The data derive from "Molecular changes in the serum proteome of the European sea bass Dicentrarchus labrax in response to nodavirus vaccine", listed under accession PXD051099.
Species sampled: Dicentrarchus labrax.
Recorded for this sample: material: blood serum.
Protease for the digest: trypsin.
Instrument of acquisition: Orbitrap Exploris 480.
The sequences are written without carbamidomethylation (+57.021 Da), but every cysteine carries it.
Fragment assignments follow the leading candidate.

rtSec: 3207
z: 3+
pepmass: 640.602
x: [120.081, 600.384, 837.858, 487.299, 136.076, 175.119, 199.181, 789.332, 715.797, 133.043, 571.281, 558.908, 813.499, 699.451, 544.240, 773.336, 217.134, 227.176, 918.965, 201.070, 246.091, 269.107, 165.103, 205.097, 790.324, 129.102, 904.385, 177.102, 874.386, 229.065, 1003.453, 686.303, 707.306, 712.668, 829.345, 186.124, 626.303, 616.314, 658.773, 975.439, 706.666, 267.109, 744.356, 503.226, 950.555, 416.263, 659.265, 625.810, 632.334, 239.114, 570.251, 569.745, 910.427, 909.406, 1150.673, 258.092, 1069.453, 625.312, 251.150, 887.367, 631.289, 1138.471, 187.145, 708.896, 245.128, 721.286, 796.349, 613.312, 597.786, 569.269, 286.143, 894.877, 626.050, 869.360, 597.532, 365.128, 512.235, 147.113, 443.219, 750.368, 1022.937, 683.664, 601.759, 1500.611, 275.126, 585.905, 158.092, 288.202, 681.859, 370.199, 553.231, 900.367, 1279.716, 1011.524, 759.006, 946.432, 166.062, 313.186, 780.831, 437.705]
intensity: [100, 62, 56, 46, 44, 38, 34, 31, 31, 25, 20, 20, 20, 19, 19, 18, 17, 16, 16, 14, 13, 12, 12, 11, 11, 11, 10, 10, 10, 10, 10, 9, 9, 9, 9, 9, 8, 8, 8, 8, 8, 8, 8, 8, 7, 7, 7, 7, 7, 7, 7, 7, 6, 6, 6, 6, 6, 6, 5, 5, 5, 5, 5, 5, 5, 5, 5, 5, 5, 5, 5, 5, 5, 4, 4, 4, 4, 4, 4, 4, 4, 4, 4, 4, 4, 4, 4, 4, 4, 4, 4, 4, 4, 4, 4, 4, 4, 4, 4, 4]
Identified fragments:
  120.081 immonium F
  133.043 immonium C(cam)
  136.076 immonium Y
  158.092 y1-NH3
  175.119 y1
  229.065 b2-NH3
  246.091 b2
  544.240 y8++
  558.908 y13+++
  601.759 y9++
  658.773 y10++
  715.797 y11++
  789.332 y12++
  829.345 y13-NH3++
  837.858 y13++
  894.877 y14++
Plausible peptides: {"MNPFNNDYFNGRCDR": "almost certain"}
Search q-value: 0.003 | Protein: Complement component C9 (A0A8C4F532) | Protein positions: 226-240 | Organism: Dicentrarchus labrax | Neutral mass: 1918.784 Da | Order not shown by the fragments: Y8-D14